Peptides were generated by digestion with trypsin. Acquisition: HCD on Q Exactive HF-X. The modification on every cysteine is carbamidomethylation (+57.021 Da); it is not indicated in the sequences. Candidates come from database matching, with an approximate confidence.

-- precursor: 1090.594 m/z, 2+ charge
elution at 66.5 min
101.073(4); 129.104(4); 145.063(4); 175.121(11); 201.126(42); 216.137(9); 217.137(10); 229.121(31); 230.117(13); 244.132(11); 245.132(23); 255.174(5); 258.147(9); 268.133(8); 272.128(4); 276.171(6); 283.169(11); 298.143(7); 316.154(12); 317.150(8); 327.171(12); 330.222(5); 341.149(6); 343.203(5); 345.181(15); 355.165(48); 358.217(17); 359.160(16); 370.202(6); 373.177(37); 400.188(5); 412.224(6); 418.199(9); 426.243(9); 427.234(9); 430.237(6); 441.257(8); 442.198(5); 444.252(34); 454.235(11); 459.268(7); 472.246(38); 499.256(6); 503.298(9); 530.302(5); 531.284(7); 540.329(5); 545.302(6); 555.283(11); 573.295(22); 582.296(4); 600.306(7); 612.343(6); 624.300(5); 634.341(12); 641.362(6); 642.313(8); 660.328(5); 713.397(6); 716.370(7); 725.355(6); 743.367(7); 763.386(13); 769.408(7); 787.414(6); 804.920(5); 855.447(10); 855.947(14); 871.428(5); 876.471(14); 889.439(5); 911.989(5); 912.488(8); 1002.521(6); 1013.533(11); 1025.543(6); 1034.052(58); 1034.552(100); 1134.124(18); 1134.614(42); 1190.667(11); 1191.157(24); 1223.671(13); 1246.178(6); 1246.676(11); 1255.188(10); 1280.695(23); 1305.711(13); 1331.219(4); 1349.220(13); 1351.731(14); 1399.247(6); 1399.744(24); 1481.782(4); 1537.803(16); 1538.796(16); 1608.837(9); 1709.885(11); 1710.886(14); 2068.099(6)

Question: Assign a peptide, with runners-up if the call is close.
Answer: LPFITAGEAGPLHLEMNLTR
Confidence: almost certain, 99%

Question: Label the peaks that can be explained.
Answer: 175.121 (y1), 230.117 (int TAG), 276.171 (y2), 330.222 (a3), 343.203 (int ITAG), 355.165 (int EAGP), 358.217 (b3), 359.160 (int TAGE), 459.268 (int PFIT), 503.298 (y4), 530.302 (int PFITA), 612.343 (y10(2+)), 634.341 (y5), 763.386 (y6), 769.408 (y14(2+)), 804.920 (y15(2+)), 855.447 (y16(2+)), 855.947 (y16(2+) 13C), 876.471 (y7), 911.989 (y17(2+)), 912.488 (y17(2+) 13C), 1013.533 (y8), 1025.543 (y19-NH3(2+)), 1034.052 (y19(2+)), 1034.552 (y19(2+) 13C), 1223.671 (y10), 1280.695 (y11), 1351.731 (y12), 1537.803 (y14), 1538.796 (y14 13C), 1608.837 (y15), 1709.885 (y16), 1710.886 (y16 13C)

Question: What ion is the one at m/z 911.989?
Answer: That's y17(2+) at m/z 911.989, in other words the last 17 residues (ITAGEAGPLHLEMNLTR), charge 2+.